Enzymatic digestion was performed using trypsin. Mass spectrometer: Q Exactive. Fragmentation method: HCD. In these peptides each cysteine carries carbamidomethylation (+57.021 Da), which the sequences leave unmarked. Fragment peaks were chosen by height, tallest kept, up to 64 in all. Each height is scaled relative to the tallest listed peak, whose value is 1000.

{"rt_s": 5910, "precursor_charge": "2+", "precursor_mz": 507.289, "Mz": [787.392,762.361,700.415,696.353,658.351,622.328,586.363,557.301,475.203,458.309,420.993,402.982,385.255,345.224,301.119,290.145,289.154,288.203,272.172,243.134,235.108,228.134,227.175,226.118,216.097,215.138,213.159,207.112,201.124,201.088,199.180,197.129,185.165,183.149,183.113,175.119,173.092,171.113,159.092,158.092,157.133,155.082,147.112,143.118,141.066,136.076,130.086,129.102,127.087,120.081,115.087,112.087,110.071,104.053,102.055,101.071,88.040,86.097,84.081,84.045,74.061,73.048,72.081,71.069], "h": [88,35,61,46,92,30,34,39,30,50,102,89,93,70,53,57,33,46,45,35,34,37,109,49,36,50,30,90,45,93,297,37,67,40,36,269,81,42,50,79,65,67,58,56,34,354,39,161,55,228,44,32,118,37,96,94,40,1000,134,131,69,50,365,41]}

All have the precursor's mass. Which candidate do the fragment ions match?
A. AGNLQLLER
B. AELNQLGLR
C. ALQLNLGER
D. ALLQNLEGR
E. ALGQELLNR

The answer is B, AELNQLGLR. Counting the matched b and y ions gives 1 for A, 7 for B, 1 for C, 1 for D and 1 for E.

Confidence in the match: firm, 99%
Fragment ions:
| m/z | ion |
|---|---|
| 175.119 | y1 |
| 288.203 | y2 |
| 345.224 | y3 |
| 458.309 | y4 |
| 586.363 | y5 |
| 700.415 | y6 |
| 201.088 | b2 |
| 158.092 | y1-NH3 |
| 173.092 | a2 |
| 84.045 | immonium E-H2O |
| 86.097 | immonium L/I |
| 101.071 | immonium Q |
| 102.055 | immonium E |
| 112.087 | immonium R-NH3 |